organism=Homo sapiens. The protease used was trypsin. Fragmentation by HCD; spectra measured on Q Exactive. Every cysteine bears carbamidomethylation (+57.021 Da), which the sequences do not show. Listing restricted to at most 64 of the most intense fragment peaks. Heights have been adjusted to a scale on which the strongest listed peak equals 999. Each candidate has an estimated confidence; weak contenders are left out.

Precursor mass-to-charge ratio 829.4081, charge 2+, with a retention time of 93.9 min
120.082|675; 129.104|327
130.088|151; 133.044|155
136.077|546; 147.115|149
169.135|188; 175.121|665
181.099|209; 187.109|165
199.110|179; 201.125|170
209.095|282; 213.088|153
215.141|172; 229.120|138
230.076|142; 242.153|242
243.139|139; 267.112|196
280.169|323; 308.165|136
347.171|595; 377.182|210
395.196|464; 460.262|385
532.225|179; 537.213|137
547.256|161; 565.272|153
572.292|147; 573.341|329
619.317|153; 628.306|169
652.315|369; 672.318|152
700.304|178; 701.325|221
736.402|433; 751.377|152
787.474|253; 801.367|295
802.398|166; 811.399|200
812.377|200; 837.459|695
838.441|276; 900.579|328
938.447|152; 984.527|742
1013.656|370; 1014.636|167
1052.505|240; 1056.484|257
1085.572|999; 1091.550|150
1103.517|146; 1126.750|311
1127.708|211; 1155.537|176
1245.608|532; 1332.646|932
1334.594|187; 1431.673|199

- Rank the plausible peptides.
  * EPVSCTFTYLLGDR: 99%

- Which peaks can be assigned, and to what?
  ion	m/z
immonium F	120.082
immonium C(cam)	133.044
immonium Y	136.077
y1	175.121
internal VS	187.109
a2	199.110
b2-H2O	209.095
b3-H2O	308.165
y3	347.171
b4-H2O	395.196
y4	460.262
y5	573.341
y6	736.402
y7	837.459
y8	984.527
y9	1085.572
y10	1245.608
y11	1332.646

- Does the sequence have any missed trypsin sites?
  Zero.

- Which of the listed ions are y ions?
  y1, y3, y4, y5, y6, y7, y8, y9, y10 and y11.